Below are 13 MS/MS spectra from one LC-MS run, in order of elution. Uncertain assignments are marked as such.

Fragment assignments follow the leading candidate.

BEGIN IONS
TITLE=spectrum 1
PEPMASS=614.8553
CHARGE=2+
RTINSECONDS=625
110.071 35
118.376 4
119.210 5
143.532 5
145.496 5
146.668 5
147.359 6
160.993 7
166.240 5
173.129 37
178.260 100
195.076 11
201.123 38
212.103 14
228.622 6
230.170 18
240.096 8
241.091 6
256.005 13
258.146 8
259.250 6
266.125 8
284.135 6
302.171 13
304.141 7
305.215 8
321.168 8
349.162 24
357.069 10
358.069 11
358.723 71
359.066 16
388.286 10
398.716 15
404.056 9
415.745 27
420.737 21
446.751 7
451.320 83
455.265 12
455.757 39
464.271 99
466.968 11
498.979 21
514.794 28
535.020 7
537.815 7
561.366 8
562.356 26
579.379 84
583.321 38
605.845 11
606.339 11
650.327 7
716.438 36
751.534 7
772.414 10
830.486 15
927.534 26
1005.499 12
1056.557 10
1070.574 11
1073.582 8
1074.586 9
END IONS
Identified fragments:
464.271 y5^2+
579.379 y2
451.320 y1
455.757 y5-NH3^2+
201.123 b2
173.129 a2
716.438 y3
110.071 H immonium
514.794 y6^2+
415.745 y4^2+
562.356 y2-NH3
927.534 y5
349.162 internal-PNH
830.486 y4
212.103 internal-PN
302.171 b3
605.845 parent-H2O^2+
606.339 parent-NH3^2+
266.125 internal-HQ
305.215 whole tag
561.366 y2-H2O
650.327 b6
Best match: SLTPNHQK[TMTpro]
Estimated probability: 99%
Modified residues: a TMTpro tag on K8
Chemical formula: C47[13C]7H90N14[15N]2O16
Monoisotopic mass: 1227.6896 Da
Organism: Mus musculus

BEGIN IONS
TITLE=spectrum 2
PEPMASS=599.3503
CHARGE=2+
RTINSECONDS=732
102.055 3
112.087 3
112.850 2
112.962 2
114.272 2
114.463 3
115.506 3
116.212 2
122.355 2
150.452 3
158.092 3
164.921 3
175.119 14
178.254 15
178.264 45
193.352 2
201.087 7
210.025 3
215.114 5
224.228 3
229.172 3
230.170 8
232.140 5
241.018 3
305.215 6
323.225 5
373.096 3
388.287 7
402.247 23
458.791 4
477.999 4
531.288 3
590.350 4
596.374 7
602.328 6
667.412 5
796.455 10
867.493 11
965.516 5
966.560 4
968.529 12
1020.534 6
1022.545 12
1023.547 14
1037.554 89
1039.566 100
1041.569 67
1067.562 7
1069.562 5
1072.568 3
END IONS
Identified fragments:
402.247 y4
175.119 y1
867.493 b5
796.455 b4
596.374 b2
305.215 whole tag
602.328 y6
232.140 y2
215.114 y2-NH3
667.412 b3
590.350 parent-H2O^2+
966.560 b6
158.092 y1-NH3
531.288 y5
112.087 R-NH3 immonium
102.055 E immonium
Best match: K[TMTpro]YAEAVGR
Estimated probability: 65%
Other candidates: [TMTpro]-KYAEAVGR, 20%
Organism: Mus musculus

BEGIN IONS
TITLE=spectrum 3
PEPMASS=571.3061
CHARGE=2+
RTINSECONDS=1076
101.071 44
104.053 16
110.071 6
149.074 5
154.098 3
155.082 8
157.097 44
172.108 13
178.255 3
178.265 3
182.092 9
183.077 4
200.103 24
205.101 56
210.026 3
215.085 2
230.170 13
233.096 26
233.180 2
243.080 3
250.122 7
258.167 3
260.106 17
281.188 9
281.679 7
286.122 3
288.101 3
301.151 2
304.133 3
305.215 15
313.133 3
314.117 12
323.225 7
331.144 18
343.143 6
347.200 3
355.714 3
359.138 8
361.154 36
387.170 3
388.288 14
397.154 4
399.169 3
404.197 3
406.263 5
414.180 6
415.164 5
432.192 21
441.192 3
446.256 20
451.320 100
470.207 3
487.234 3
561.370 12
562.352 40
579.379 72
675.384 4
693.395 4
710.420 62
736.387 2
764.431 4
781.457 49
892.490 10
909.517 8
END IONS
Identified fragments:
451.320 y1
579.379 y2
710.420 y3
205.101 a2
781.457 y4
101.071 Q immonium
562.352 y2-NH3
361.154 b3
233.096 b2
200.103 internal-QA
432.192 b4
331.144 internal-MQA
260.106 internal-MQ
104.053 M immonium
305.215 whole tag
172.108 internal-QA-CO
561.370 y2-H2O
892.490 y5-NH3
909.517 y5
414.180 b4-H2O
343.143 b3-H2O
415.164 b4-NH3
764.431 y4-NH3
693.395 y3-NH3
404.197 a4
215.085 b2-H2O
Best match: TMQAMQK[TMTpro]
Estimated probability: 99%
Modified residues: a TMTpro tag on K7
Chemical formula: C41[13C]7H85N11[15N]2O14S2
Monoisotopic mass: 1140.5956 Da
Organism: Mus musculus

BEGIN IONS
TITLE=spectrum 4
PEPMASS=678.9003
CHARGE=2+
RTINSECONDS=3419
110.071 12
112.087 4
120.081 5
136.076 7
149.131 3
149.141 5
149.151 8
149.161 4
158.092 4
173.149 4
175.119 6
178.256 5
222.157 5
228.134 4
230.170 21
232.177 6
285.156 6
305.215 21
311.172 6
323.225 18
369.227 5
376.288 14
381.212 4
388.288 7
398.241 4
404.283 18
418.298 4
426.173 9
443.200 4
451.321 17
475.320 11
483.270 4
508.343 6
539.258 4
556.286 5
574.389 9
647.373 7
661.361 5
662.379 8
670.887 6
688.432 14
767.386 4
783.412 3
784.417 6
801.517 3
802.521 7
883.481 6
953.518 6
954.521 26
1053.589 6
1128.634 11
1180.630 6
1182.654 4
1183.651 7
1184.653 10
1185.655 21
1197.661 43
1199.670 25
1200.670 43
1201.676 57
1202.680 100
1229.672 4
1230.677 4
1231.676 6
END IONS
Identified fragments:
305.215 whole tag
404.283 b1
688.432 b4
376.288 a1
475.320 b2
574.389 b3
426.173 y4-NH3
953.518 y9
175.119 y1
556.286 y5
112.087 R-NH3 immonium
539.258 y5-NH3
158.092 y1-NH3
443.200 y4
801.517 b5
783.412 y7
Best match: [TMTpro]-VAVNILNN[Ammonia-loss]GR
Estimated probability: 20%
Other candidates: [TMTpro]-VAVNILN[Ammonia-loss]NGR, 20%

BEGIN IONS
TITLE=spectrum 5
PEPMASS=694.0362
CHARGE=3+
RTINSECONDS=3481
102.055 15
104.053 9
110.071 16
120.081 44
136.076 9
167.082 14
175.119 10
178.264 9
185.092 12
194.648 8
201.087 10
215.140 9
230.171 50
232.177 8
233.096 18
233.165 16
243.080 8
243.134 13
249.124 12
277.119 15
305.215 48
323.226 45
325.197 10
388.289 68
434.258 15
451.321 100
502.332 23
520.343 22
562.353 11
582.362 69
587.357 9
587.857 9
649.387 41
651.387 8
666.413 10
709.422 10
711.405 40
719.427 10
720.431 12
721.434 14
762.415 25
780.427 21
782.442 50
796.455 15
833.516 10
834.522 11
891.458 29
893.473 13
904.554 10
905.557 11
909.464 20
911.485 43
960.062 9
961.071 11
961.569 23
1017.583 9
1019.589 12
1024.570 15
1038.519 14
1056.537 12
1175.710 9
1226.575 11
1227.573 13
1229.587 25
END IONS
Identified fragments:
451.321 y1
582.362 y2
782.442 y4
305.215 whole tag
120.081 F immonium
911.485 y5
649.387 internal-SK[TMTpro]E
711.405 y3
891.458 b5-H2O
762.415 b4-H2O
502.332 internal-SK[TMTpro]-H2O
520.343 internal-SK[TMTpro]
780.427 b4
909.464 b5
233.096 a2
102.055 a1
277.119 internal-EF
796.455 internal-SK[TMTpro]EF
1024.570 y6
1038.519 b6-H2O
243.134 internal-IE
893.473 y5-H2O
1056.537 b6
249.124 internal-EF-CO
562.353 internal-K[TMTpro]E
201.087 internal-EA
709.422 internal-K[TMTpro]EF
104.053 M immonium
215.140 internal-IE-CO
243.080 b2-H2O
651.387 internal-MSK[TMTpro]
Best match: EMSK[TMTpro]EFIEAEMK[TMTpro]
Estimated probability: 99%
Modified residues: a TMTpro tag on K4 and a TMTpro tag on K12
Chemical formula: C79[13C]14H152N16[15N]4O28S2
Monoisotopic mass: 2079.0877 Da
Organism: Mus musculus

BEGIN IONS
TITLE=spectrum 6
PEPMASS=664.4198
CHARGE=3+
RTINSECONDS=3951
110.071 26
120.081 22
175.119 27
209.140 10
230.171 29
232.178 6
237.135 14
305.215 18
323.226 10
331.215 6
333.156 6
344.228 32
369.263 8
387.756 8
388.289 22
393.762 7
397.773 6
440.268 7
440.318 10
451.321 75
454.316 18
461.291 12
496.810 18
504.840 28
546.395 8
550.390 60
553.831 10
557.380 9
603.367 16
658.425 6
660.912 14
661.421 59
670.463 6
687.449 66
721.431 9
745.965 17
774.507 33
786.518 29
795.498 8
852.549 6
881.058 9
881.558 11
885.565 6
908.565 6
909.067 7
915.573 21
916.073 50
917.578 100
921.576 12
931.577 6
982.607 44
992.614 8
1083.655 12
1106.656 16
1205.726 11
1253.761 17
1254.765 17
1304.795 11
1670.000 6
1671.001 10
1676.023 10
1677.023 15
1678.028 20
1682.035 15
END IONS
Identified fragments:
451.321 y1
687.449 y3
550.390 y2
661.421 b3
982.607 y6-NH3
774.507 b4
344.228 y3^2+
786.518 y4
110.071 H immonium
120.081 F immonium
305.215 whole tag
496.810 b6^2+
603.367 b8^2+
1106.656 b7
237.135 internal-VH
461.291 b5^2+
921.576 b5
1205.726 b8
1304.795 b9
209.140 internal-VH-CO
553.831 b7^2+
721.431 b10^2+
992.614 b6
387.756 b4^2+
546.395 b2
393.762 y4^2+
331.215 b3^2+
333.156 internal-FAN
Best match: K[TMTpro]LDLFANVVHVK[TMTpro]
Estimated probability: 50%
Other candidates: [TMTpro]-KLDLFANVVHVK[TMTpro], 40%
Organism: Mus musculus

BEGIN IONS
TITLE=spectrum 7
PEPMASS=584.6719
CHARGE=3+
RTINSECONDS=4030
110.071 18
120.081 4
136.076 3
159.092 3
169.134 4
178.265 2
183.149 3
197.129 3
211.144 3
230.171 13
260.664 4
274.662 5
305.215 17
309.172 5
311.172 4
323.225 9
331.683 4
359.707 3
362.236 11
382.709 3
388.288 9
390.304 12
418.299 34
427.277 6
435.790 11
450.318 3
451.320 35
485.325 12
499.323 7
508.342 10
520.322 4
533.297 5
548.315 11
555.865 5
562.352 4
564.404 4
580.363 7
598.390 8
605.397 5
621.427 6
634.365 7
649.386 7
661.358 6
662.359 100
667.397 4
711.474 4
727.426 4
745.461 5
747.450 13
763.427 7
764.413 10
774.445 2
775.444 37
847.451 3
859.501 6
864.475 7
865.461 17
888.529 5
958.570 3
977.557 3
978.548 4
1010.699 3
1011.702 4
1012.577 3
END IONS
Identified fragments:
662.359 b3
775.444 b4
451.320 y1
305.215 whole tag
747.450 a4
548.315 b2
362.236 b1
764.413 y4-NH3
864.475 y5
580.363 y2
763.427 y4-H2O
649.386 y3-H2O
634.365 a3
888.529 b5
562.352 y2-H2O
667.397 y3
169.134 internal-LT[Dehydrated]-CO
520.322 a2
311.172 internal-LT[Dehydrated]N
382.709 y4-NH3^2+
847.451 y5-NH3
977.557 y6
197.129 internal-LT[Dehydrated]
159.092 W immonium
Best match: [TMTpro]-GWNILT[Dehydrated]NSEK[TMTpro]
Estimated probability: 80%
Other candidates: [TMTpro]-GWNILTNS[Dehydrated]EK[TMTpro], 5%
Organism: Mus musculus

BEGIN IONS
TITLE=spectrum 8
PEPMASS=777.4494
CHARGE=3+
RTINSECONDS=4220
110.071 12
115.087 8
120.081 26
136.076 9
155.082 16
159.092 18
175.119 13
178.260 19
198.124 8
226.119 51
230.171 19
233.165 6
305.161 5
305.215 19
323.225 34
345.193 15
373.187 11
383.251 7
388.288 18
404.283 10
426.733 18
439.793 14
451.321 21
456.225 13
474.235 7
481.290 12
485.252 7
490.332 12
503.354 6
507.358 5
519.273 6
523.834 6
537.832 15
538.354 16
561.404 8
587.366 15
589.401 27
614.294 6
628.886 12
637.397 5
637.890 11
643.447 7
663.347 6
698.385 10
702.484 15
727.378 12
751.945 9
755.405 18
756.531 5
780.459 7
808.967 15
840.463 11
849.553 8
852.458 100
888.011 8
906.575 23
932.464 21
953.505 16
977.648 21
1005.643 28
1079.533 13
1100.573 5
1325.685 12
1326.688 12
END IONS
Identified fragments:
852.458 y5
226.119 internal-PGA
1005.643 b7
589.401 b3
120.081 F immonium
906.575 b6
977.648 a7
451.321 y1
305.215 whole tag
755.405 y4
426.733 y5^2+
538.354 y2
953.505 y6
702.484 b4
1326.688 y10 isotope
490.332 b2
1325.685 y10
373.187 internal-PGAF
698.385 y3
849.553 b5
561.404 a3
474.235 internal-PGAFT
663.347 y10^2+
1100.573 y7
Best match: K[TMTpro]GVLFGVPGAFTPGC[Carbamidomethyl]SK[TMTpro]
Estimated probability: 98%
Modified residues: a TMTpro tag on K1, carbamidomethylation on C15 and a TMTpro tag on K17
Chemical formula: C95[13C]14H174N22[15N]4O27S
Monoisotopic mass: 2329.3114 Da
Organism: Mus musculus

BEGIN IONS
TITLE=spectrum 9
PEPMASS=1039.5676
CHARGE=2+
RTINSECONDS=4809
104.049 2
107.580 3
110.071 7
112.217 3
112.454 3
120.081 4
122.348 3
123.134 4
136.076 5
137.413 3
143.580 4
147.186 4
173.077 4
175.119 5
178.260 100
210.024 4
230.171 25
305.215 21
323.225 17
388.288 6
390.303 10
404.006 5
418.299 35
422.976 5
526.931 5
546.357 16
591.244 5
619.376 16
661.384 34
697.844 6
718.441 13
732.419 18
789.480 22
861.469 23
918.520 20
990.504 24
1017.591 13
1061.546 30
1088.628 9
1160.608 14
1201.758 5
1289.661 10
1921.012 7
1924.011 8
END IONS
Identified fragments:
418.299 b1
661.384 b3
1061.546 b7
990.504 b6
861.469 b5
789.480 y5
305.215 whole tag
918.520 y6
732.419 b4
619.376 y3
546.357 b2
1160.608 b8
718.441 y4
1017.591 y7
390.303 a1
1289.661 b9
1088.628 y8
Best match: [TMTpro]-LQDAEEAVEAVN[Ammonia-loss]AK[TMTpro]
Estimated probability: 75%

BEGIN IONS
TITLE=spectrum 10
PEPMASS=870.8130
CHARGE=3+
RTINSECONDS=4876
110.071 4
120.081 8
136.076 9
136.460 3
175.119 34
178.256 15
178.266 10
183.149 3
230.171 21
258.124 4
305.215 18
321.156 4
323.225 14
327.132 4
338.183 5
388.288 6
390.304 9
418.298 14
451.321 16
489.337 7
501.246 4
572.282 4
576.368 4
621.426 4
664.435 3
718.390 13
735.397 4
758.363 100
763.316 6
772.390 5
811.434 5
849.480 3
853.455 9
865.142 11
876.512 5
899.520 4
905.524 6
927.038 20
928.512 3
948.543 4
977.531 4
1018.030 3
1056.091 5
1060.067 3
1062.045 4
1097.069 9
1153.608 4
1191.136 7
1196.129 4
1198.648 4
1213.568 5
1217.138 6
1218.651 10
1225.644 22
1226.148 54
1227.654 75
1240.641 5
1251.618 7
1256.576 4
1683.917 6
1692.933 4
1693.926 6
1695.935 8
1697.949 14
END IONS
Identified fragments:
758.363 y5
175.119 y1
927.038 b12^2+
305.215 whole tag
418.298 b1
865.142 parent-NH3^3+
1218.651 b16^2+
136.076 Y immonium
390.304 a1
1097.069 y16^2+
1251.618 y10
489.337 b2
1683.917 y11
338.183 y2
321.156 y2-NH3
572.282 y4
501.246 y3
576.368 b3
1018.030 y14^2+
Best match: [TMTpro]-LASLSEK[TMTpro]PPAIDWAYYR with a sodium ion in place of a proton (+21.982 Da); the site is not settled
Estimated probability: 90%
Organism: Mus musculus

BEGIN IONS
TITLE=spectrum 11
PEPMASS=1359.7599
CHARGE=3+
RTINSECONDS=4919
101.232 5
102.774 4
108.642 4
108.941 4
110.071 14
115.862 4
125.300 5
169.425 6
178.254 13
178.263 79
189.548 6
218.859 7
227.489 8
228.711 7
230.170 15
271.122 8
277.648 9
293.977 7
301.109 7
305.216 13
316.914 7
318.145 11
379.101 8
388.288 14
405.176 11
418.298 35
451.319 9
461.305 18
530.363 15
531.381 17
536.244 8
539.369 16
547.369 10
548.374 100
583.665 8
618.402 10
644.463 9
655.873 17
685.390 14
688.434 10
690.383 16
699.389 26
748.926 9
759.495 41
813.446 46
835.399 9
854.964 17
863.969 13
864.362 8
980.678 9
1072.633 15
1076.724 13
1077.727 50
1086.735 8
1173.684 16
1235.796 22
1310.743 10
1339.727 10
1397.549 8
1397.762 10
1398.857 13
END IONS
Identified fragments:
548.374 y2
1077.727 y4
813.446 b12^2+
759.495 b4
418.298 b1
699.389 b10^2+
1235.796 y6
854.964 b13-H2O^2+
531.381 b2
655.873 b9^2+
539.369 y4^2+
690.383 b10-H2O^2+
1173.684 b8
1072.633 b7
530.363 y2-H2O
110.071 H immonium
1398.857 y7
305.216 whole tag
863.969 b13^2+
405.176 internal-PYGS
318.145 internal-PYG
688.434 internal-GTPK[TMTpro]
1397.762 b10
618.402 y6^2+
1310.743 b9
980.678 y3
748.926 b11^2+
644.463 b3
451.319 y1
Best match: [TMTpro]-ILLDQGQTHSVETPYGSVTFTVYGTPK[TMTpro]PK[TMTpro] at M+1
Estimated probability: 99%
Modified residues: a TMTpro tag on the N-terminus, a TMTpro tag on K27 and a TMTpro tag on K29
Chemical formula: C168[13C]21H298N38[15N]6O54
Monoisotopic mass: 4075.2452 Da

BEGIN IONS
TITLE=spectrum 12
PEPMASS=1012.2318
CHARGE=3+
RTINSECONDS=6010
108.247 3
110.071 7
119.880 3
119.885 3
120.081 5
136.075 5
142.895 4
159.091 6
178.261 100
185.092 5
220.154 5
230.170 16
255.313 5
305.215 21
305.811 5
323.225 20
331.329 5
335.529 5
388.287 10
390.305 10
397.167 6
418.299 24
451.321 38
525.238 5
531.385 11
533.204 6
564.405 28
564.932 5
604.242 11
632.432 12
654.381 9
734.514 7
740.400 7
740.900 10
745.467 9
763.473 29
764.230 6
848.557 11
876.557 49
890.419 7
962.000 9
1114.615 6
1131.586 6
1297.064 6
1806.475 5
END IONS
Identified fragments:
876.557 b5
451.321 y1
763.473 b4
564.405 y2
418.299 b1
305.215 whole tag
632.432 b3
848.557 y5
531.385 b2
604.242 internal-PSSM[Oxidation]NA
390.305 a1
745.467 b4-H2O
654.381 y10-H2O^2+
734.514 y4
533.204 internal-PSSM[Oxidation]N
185.092 internal-PS
136.075 Y immonium
Best match: [TMTpro]-IITMLPSSM[Oxidation]NAVEVYSGANGILK[TMTpro] at M+2
Estimated probability: 80%
Other candidates: [TMTpro]-IITMLP[Oxidation]SSMNAVEVYSGANGILK[TMTpro] at M+2, 10%
Organism: Mus musculus

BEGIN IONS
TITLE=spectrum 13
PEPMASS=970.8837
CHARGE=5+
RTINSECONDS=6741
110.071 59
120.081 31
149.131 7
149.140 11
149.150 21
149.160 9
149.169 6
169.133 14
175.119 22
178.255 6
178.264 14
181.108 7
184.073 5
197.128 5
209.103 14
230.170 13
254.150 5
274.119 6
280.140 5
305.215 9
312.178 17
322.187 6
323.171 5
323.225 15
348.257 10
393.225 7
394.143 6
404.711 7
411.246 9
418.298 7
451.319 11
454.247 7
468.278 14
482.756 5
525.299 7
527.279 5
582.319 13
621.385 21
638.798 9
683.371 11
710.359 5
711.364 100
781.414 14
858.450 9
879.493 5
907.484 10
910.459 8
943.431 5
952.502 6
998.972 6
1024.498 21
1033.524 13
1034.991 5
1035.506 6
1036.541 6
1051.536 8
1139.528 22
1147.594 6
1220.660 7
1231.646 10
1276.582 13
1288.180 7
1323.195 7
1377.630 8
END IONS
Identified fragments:
711.364 b4
110.071 H immonium
120.081 F immonium
175.119 y1
1139.528 y9
621.385 y5
1024.498 y8
312.178 y2
468.278 b1
169.133 internal-PV-CO
781.414 y6
209.103 internal-AH
1033.524 b8-H2O
582.319 b3
1276.582 y10
683.371 a4
907.484 b6
305.215 whole tag
638.798 y10^2+
411.246 y3
1377.630 y11
910.459 y7
1051.536 b8
181.108 internal-AH-CO
525.299 b2
393.225 internal-AIAH
1288.180 b21^2+
998.972 y16^2+
1147.594 b18^2+
394.143 internal-FMD
322.187 internal-IAH
197.128 internal-PV
254.150 internal-PVG
280.140 internal-AHA
879.493 a6
Best match: [TMTpro]-YGGEPVGSFVQPC[Carbamidomethyl]LR[Deamidated]PLMPAIAHALFMDITHDNEC[Carbamidomethyl]PIVHR
Estimated probability: 60%
Other candidates: [TMTpro]-YGGEPVGSFVQ[Deamidated]PC[Carbamidomethyl]LRPLMPAIAHALFMDITHDNEC[Carbamidomethyl]PIVHR, 20%; [TMTpro]-YGGEPVGSFVQPC[Carbamidomethyl]LRPLMPAIAHALFMDITHDNEC[Carbamidomethyl]PIVHR at M+1, 15%
Organism: Mus musculus

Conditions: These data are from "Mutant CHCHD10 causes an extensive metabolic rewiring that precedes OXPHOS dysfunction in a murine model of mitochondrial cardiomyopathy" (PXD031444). Biological source: Mus musculus. Recorded for this sample: material: heart. Digested with trypsin. Fragmentation by HCD; spectra measured on Orbitrap Fusion Lumos.